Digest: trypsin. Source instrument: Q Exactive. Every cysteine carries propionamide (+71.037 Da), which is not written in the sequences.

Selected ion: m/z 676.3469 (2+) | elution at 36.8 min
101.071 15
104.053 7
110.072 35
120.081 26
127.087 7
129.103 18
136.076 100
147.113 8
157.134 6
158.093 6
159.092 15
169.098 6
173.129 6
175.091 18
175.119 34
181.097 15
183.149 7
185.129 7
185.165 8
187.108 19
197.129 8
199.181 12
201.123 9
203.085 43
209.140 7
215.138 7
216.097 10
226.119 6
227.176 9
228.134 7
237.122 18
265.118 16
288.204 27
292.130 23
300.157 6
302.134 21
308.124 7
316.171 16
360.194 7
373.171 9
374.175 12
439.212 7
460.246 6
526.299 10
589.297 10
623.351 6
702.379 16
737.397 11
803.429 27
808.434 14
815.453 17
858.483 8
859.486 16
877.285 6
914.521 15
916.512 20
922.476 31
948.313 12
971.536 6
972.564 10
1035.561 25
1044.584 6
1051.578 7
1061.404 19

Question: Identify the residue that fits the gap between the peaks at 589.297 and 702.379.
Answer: Here the gap is 113.082, a match for leucine or isoleucine (L/I) with its residue mass of 113.084.

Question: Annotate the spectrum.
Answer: 101.071 [Imm-Q], 136.076 [Imm-Y], 158.093 [y(1)-17], 175.119 [y(1)], 288.204 [y(2)], 300.157 [int(LEG)], 308.124 [b(3)], 589.297 [y(5)], 702.379 [y(6)], 803.429 [y(7)], 916.512 [y(8)]

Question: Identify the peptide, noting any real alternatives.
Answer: SGYQLTLEGDLR
P(correct): 99%

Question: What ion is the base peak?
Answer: m/z 136.076 = Imm-Y; the immonium ion of tyrosine.